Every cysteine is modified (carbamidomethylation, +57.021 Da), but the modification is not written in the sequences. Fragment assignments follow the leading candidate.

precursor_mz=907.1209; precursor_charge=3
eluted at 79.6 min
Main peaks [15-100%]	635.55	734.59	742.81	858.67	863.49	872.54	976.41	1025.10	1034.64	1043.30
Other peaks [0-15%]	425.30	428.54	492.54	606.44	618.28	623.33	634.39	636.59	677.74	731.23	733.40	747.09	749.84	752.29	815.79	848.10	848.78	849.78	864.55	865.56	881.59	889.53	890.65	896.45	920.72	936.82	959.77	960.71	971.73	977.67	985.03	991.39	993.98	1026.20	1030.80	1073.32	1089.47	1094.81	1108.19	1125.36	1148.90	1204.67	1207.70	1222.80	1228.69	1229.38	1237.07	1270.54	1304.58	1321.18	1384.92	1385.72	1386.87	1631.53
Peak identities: 425.30 -> y3, 635.55 -> y5, 734.59 -> y6, 848.78 -> y7, 749.84 -> y12 2+, 1025.10 -> y17 2+, 1228.69 -> y20 2+, 881.59 -> b7, 1222.80 -> b10, 742.81 -> b12 2+, 872.54 -> b14 2+, 936.82 -> b15 2+, 1043.30 -> b17 2+, 1270.54 -> b21 2+, 1204.67 -> b10-H2O, 733.40 -> b12-H2O 2+, 863.49 -> b7-H2O or b14-H2O 2+, 976.41 -> y8 or y16 2+, 636.59 -> y5 isotope
ID: EK[Label:13C(6)]PYFPIPEDCTFIQNVPLEDR[Label:13C(6)], 99%
PTMs: a heavy SILAC label on K2 and a heavy SILAC label on R22
Elemental formula: C111[13C]12H183N29O38S
Precursor mass error: +0.2 ppm
Bond coverage: 11 of 21
Species: Mus musculus
Neutral mass: 2718.341 Da
Residues the ladder does not order: E1-K2, P3-F5, P6-I7, P8-D10, C11-T12, F13-I14, P18-L19, E20-D21

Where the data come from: The sample comes from Mus musculus. Sample conditions: strain: TtT/GF; material: cultured cells; silac mix: vehicle (light) and SB431542 TGFβ receptor I inhibitor (heavy); fraction: fraction 3. Digestion protease: trypsin. Mass spectrometer used: LTQ Orbitrap. Fragment masses are of low resolution, good to about 0.5 m/z.